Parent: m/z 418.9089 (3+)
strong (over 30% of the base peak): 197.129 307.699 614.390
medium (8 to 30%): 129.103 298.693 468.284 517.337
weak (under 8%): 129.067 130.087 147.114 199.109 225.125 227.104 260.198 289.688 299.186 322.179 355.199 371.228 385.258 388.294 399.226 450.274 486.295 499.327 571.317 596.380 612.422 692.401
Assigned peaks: y_3 (385.258), y_5 (612.422), y_10(2+) (571.317)
Rank 1: IDEEGVVKPLR
Confidence in the match: 90%
Modified residues: none | Formula: C55H95N15O18 | Intensity explained: 2% | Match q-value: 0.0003 | Neutral mass: 1253.705 Da

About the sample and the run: Digest: trypsin. Spectra were recorded on Orbitrap Exploris 480 using HCD fragmentation.